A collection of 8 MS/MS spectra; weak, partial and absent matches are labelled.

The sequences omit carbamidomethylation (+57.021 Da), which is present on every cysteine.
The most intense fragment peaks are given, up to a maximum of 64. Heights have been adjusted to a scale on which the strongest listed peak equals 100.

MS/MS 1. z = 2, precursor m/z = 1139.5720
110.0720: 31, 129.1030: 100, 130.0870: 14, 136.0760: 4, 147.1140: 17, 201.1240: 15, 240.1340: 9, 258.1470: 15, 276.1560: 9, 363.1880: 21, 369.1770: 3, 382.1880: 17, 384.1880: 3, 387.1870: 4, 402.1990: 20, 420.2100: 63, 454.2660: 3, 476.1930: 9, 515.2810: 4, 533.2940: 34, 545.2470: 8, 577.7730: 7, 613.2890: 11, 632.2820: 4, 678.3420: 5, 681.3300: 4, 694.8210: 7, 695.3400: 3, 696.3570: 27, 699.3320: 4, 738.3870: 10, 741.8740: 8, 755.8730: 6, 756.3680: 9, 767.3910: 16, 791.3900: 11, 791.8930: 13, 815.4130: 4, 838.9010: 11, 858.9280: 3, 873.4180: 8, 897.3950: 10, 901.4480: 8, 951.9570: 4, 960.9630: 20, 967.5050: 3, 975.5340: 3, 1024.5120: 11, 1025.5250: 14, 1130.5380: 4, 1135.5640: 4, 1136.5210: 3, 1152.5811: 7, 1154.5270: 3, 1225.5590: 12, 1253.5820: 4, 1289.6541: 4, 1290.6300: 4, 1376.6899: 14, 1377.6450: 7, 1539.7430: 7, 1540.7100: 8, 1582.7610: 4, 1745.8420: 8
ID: DIKPFHYSHQGSLAYIGSEK picked at isotope +1
Reliability: 99%
Modified residues: none | Precursor neutral mass: 2277.129 Da (M+1 peak) | Order not shown by the fragments: D1-K3
Fragment assignments: y1-18 at 129.10, y4 at 420.21, y5 at 533.29, imm H at 110.07, y6 at 696.36, y3 at 363.19, y17(2+) at 960.96, y4-18 at 402.20, y1 at 147.11, internal PFH at 382.19, y7 at 767.39, y2-18 at 258.15, a2 at 201.12, y1-17 at 130.09, y13 at 1376.69, b14(2+) iso1 at 791.89, b14(2+) at 791.39, y10 at 1024.51, y15(2+) at 838.90, b6 at 738.39, y2 at 276.16, b13(2+) iso1 at 756.37, internal PFHY at 545.25, b7 at 901.45, y14 at 1539.74, y11 at 1152.58, b13(2+) at 755.87, y6-18 at 678.34, internal PFHYS at 632.28, y11-17 at 1135.56, b10 at 1253.58, y17-18(2+) at 951.96, b12(2+) at 699.33, y5-18 at 515.28, y12 at 1289.65, precursor-17(2+) at 1130.54, imm Y at 136.08, internal IGSE at 387.19, y9 at 967.51, b4 at 454.27

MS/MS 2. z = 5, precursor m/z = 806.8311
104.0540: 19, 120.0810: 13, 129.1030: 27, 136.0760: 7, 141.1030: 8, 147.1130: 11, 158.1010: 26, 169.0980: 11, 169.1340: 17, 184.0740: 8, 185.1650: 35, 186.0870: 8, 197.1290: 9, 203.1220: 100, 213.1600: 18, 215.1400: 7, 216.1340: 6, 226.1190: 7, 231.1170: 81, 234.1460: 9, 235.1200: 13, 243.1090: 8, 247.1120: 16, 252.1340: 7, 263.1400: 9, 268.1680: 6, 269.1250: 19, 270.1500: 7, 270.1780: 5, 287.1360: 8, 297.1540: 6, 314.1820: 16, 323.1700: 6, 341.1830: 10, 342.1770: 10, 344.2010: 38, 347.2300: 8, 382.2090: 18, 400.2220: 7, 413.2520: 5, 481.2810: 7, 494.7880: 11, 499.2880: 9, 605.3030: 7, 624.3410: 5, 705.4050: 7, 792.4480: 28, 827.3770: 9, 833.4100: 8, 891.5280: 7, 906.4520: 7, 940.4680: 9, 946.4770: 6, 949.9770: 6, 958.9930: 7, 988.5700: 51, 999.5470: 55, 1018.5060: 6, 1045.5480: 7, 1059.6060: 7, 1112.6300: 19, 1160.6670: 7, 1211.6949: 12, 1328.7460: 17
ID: MVLVGAGGVPHEQLVEMADKYFSKLPATAPVSSASILSK picked at isotope +2
Reliability: 85%
Other contenders: none of these, 15%
Modified residues: none | Precursor neutral mass: 4029.119 Da (M+2 peak) | Order not shown by the fragments: M1-V2, V4-L25, P26-T28, P30-V31, S32-I36
Fragment assignments: a2 at 203.12, b2 at 231.12, y10 at 988.57, b3 at 344.20, internal VL-28 at 185.17, y8 at 792.45, y1-18 at 129.10, imm M at 104.05, internal VL at 213.16, internal VP-28 at 169.13, y14 at 1328.75, imm F at 120.08, internal PH at 235.12, internal PA at 169.10, y10(2+) at 494.79, y1 at 147.11, internal PATA at 341.18, y2 at 234.15, internal VP at 197.13, internal GAGG at 243.11, internal PA-28 at 141.10, internal GAG at 186.09, y3 at 347.23, imm Y at 136.08, y11 at 1059.61, internal PHEQL at 605.30, internal APV at 268.17, y2-18 at 216.13

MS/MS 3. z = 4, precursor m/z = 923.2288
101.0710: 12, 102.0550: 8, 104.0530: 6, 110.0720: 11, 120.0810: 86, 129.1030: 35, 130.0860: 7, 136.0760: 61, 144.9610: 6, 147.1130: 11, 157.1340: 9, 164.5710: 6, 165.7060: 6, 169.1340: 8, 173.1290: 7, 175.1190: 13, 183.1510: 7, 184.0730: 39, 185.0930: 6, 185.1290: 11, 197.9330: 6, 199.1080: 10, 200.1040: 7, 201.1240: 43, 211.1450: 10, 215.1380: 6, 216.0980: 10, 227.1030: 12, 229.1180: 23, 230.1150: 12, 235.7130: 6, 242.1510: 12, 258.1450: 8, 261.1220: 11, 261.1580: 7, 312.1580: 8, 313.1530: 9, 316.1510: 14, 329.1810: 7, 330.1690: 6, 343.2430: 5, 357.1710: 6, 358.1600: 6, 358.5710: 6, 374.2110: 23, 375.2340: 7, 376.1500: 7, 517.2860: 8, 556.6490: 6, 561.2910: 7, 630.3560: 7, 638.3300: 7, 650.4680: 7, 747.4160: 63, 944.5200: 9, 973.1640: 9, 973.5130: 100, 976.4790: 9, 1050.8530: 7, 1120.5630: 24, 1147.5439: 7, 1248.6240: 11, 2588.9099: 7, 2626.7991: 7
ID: LFQQLSQVYETVDLEFVESLAQFPEPFQVTR picked at isotope +2
Reliability: 90%
Modified residues: none | Precursor neutral mass: 3688.886 Da (M+2 peak) | Order not shown by the fragments: L1-F2, S6-V8, Y9-A21, P24-E25, P26-Q28, V29-T30
Fragment assignments: y8 at 973.51, imm F at 120.08, y6 at 747.42, imm Y at 136.08, internal LS at 201.12, y9 at 1120.56, y6(2+) at 374.21, internal DL at 229.12, internal TVD at 316.15, y1 at 175.12, internal PE at 227.10, imm Q at 101.07, internal QL at 242.15, internal LA at 185.13, y10 at 1248.62, internal SQ at 216.10, internal PE-28 at 199.11, b8 at 944.52, internal LA-28 at 157.13, imm E at 102.06, b4 at 517.29, y3 at 375.23, internal LS-28 at 173.13, b5 at 630.36, b2 at 261.16, internal AQ at 200.10, internal QLS at 329.18, internal DLE at 358.16

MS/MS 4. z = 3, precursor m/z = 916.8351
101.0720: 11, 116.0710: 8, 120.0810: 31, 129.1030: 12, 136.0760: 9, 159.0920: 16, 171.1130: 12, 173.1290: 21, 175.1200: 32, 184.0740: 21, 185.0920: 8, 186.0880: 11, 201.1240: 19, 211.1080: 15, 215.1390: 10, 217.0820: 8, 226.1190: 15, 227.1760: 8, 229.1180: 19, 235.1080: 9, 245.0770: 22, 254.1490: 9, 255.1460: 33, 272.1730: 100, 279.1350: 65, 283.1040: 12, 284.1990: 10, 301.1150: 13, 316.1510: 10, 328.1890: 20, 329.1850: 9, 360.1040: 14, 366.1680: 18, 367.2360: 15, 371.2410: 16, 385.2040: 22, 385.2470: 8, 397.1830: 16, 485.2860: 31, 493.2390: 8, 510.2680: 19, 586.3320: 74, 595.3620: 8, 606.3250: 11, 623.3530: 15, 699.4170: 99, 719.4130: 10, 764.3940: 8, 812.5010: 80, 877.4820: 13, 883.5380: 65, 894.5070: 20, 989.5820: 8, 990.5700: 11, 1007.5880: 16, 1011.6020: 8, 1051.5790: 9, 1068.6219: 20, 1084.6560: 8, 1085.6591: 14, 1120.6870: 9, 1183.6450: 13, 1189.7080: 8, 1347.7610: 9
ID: IGLTPQGNLLLSIDEDGQAILTNVPR picked at isotope +1
Reliability: 99%
Modified residues: none | Precursor neutral mass: 2747.483 Da (M+1 peak) | Order not shown by the fragments: I1-G2, P5-L9, S12-E15
Fragment assignments: y2 at 272.17, y6 at 699.42, y7 at 812.50, y5 at 586.33, y8 at 883.54, y2-17 at 255.15, y1 at 175.12, y4 at 485.29, internal DE at 245.08, internal LS-28 at 173.13, y10 at 1068.62, b9 at 894.51, internal ID at 229.12, internal LS at 201.12, internal PQGNL at 510.27, b10 at 1007.59, y3 at 371.24, internal PQGN at 397.18, internal PQ at 226.12, internal PQGNLL at 623.35, b4-18 at 367.24, internal DED at 360.10, b9-17 at 877.48, y11 at 1183.65, internal DGQ at 301.12, b2 at 171.11, b10-17 at 990.57, internal QG at 186.09, imm Q at 101.07, internal SID at 316.15, internal LT at 215.14, b3 at 284.20, b11 at 1120.69, y10-17 at 1051.58, internal LTN at 329.19, b4 at 385.25, y9 at 1011.60, b8-17 at 764.39, internal DE-28 at 217.08, b12-18 at 1189.71, internal LL at 227.18, b10-18 at 989.58

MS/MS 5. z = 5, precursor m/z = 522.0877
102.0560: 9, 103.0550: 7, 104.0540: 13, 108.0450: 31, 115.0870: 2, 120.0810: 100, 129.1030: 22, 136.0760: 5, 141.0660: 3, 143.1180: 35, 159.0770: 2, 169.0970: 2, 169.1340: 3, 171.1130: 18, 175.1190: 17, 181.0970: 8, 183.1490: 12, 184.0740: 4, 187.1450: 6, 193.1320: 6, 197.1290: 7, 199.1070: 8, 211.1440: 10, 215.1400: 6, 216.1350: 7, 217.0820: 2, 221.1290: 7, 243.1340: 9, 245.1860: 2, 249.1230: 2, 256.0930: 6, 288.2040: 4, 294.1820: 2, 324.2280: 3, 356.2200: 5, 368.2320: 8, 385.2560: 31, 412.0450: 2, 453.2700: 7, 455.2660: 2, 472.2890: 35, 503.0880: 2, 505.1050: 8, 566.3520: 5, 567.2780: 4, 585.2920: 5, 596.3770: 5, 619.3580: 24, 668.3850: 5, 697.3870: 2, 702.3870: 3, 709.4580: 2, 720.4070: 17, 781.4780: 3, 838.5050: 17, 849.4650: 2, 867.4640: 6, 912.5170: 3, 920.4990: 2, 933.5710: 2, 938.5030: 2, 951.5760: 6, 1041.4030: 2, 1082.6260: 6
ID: GLSKPLLELMPTLGTDAFTFSPIR picked at isotope +2
Reliability: 99%
Modified residues: none | Precursor neutral mass: 2605.402 Da (M+2 peak) | Order not shown by the fragments: G1-L2, S3-L6, P11-D16
Fragment assignments: imm F at 120.08, y4 at 472.29, a2 at 143.12, y3 at 385.26, y5 at 619.36, b2 at 171.11, b8 at 838.51, y1 at 175.12, y6 at 720.41, imm M at 104.05, internal PL-28 at 183.15, internal PL at 211.14, imm E at 102.06, internal LE at 243.13, internal PT at 199.11, b4-18 at 368.23, internal PT-18 at 181.10, internal FT-28 at 221.13, internal SK at 216.14, internal PLLE at 453.27, internal TL-18 at 197.13, b10 at 1082.63, y7 at 867.46, y3(2+) at 193.13, b9 at 951.58, internal TL at 215.14, internal TL-28 at 187.15, internal PLLEL at 566.35, internal LLE at 356.22, internal PTLGTD at 585.29, b6 at 596.38, y2 at 288.20, y6-18 at 702.39, internal PLL at 324.23, internal GT-18 at 141.07, y8-18 at 920.50, y7-18 at 849.47, y4-17 at 455.27, internal GT at 159.08, internal TD at 217.08, b9-18 at 933.57, b7 at 709.46, internal FT at 249.12, y8 at 938.50

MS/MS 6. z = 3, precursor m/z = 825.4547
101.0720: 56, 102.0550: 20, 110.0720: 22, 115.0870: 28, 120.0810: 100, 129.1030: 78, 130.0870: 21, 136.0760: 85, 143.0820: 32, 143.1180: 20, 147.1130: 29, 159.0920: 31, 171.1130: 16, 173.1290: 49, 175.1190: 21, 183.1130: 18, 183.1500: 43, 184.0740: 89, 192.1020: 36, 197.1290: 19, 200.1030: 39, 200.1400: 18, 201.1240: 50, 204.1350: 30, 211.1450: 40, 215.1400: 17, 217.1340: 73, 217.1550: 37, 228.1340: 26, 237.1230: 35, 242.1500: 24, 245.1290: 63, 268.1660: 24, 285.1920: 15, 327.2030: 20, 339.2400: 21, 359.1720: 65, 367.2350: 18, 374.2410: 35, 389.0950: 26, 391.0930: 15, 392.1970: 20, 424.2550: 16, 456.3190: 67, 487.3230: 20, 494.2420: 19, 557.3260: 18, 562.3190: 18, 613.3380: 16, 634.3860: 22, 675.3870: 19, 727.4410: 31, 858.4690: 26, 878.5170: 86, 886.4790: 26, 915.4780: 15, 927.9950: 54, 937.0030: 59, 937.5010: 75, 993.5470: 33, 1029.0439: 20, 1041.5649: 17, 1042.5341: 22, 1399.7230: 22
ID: KSIVEGIMEFVERPVGTIAAQVV picked at isotope +2
Reliability: 85%
Other contenders: none of these, 15%
Modified residues: none | Precursor neutral mass: 2473.342 Da (M+2 peak) | Order not shown by the fragments: K1-E5, G6-I7, E9-G16, A20-Q21
Fragment assignments: imm F at 120.08, b17(2+) iso1 at 937.50, b17(2+) at 937.00, imm Q at 101.07, b17-18(2+) at 928.00, y2 at 217.16, b18(2+) at 993.55, b7 at 727.44, b16(2+) at 886.48, b8 at 858.47, b19(2+) at 1029.04, y3-18 at 327.20, imm E at 102.06, b5 at 557.33

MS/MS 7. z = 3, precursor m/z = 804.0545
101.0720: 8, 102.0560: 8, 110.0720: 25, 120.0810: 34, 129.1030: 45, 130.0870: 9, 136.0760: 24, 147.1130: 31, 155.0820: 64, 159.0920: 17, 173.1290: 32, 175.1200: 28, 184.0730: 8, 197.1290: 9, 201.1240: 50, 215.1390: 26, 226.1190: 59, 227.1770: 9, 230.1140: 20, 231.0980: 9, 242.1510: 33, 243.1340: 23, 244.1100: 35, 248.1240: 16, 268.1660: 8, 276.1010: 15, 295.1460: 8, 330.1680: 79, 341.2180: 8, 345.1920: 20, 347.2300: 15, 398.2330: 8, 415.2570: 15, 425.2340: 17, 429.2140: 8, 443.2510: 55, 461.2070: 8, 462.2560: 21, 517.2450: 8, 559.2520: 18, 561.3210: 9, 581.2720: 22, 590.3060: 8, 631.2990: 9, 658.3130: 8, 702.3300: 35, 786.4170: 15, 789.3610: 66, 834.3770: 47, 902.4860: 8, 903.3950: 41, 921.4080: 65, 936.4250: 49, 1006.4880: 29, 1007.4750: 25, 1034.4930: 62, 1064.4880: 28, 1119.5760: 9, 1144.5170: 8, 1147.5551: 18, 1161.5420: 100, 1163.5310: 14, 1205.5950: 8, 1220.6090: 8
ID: RTFNAEDSILTPGAFSANNNNR picked at isotope +1
Reliability: 99%
Modified residues: none | Precursor neutral mass: 2409.142 Da (M+1 peak) | Order not shown by the fragments: R1-A5, E6-D7, L10-T11, A17-N18
Fragment assignments: y11 at 1161.54, y7 at 789.36, b8 at 921.41, internal PG at 155.08, b9 at 1034.49, internal PGA at 226.12, internal SI at 201.12, y8 at 936.43, b7 at 834.38, b8-18 at 903.40, y6 at 702.33, imm F at 120.08, internal SI-28 at 173.13, y10 at 1064.49, y1 at 175.12, internal LT at 215.14, y9 at 1007.48, y11(2+) at 581.27, internal SILT at 415.26, internal LT-18 at 197.13, internal IL at 227.18, y4 at 517.25, imm E at 102.06, b8(2+) at 461.21, b5 at 590.31, y11-17 at 1144.52

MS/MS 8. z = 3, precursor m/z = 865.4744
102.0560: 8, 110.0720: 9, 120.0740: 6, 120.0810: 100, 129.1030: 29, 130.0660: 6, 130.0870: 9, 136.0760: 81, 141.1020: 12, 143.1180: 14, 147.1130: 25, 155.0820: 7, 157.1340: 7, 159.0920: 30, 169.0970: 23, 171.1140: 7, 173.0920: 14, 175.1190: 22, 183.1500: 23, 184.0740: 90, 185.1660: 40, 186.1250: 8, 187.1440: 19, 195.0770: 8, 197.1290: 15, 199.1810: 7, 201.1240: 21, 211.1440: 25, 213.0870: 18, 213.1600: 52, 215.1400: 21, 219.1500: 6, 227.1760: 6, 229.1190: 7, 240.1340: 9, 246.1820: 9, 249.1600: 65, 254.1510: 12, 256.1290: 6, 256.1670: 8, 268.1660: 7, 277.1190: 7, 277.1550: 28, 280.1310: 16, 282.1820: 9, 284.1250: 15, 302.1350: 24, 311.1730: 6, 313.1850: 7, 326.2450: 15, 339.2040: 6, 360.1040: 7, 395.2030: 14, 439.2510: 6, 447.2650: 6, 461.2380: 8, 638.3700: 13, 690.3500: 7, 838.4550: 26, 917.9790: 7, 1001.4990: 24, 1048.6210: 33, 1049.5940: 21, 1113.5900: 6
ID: VILYN[Deamidated]SSGPSPALFVGTAAFELIVK
Reliability: 40%
Other contenders: none of these, 60%
Precursor neutral mass: 2593.401 Da
Fragment assignments: imm F at 120.08, imm Y at 136.08, b2 at 213.16, a2 at 185.17, y1-18 at 129.10, y1 at 147.11, b10-18 at 1001.50, b3 at 326.25, y1-17 at 130.09, y2 at 246.18, internal PAL at 282.18, internal AFEL at 461.24, imm E at 102.06, internal SPA at 256.13

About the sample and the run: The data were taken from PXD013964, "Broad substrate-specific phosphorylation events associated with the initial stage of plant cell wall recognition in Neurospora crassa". Sample source (organism): Neurospora crassa. Recorded for this sample: strain: FGSC 2489; genotype: wild type; medium: Vogel's salts, pre-grown on 2% sucrose; treatment: cellobiose; dose: 0.5%; time: 2 minute. The digest was prepared with trypsin. Note that the instrument was Q Exactive.